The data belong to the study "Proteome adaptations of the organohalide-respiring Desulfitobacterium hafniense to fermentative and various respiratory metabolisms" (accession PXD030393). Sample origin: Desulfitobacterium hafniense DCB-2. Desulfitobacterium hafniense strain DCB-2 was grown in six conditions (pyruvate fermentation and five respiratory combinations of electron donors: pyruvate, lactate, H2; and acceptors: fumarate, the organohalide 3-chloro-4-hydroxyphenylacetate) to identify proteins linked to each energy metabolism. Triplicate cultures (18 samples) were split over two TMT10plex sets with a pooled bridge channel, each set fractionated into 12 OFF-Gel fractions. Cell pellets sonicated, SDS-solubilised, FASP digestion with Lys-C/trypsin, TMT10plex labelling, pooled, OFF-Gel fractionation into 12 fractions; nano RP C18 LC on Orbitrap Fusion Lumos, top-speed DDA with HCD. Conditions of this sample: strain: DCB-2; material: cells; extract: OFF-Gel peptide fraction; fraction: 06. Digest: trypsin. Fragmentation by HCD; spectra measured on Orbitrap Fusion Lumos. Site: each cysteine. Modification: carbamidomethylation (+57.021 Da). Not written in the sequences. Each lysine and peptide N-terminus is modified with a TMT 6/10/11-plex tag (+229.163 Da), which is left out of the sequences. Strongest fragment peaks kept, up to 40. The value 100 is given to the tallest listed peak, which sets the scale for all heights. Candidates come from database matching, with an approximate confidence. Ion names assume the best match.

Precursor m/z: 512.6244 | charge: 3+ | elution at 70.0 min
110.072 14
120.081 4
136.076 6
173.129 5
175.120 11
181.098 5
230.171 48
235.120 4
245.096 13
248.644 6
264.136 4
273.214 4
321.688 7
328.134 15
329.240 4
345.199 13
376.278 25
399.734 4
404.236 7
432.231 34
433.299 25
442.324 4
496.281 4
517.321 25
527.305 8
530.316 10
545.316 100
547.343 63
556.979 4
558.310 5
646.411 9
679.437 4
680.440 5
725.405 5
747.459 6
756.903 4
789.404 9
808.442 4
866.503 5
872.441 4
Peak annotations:
* 230.17 = cleaved tag
* 245.10 = int(PM[Oxidation])
* 345.20 = b1
* 376.28 = y1
* 404.24 = a2
* 432.23 = b2
* 433.30 = y2
* 496.28 = y7(2+)
* 517.32 = a3
* 527.31 = b3-H2O
* 530.32 = y3-NH3
* 545.32 = b3
* 547.34 = y3
* 646.41 = y4
* 725.41 = b5-CH4SO
* 747.46 = y5
* 789.40 = b5
* 872.44 = b6-H2O
Leading candidate: DSLPM[Oxidation]TVNGK
Confidence in the match: high
Alternatives: -
Elemental formula: C60[13C]8H116N14[15N]2O21S; Monoisotopic mass: 1534.8431 Da; Error: +5.4 ppm; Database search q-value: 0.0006; From protein: D-alanine--D-alanyl carrier protein ligase (dltA, B8FZF0); Residues: 486-495; Protein's organism: Desulfitobacterium hafniense; Measured neutral mass: 1534.851 Da; Order not shown by the fragments: P4-M5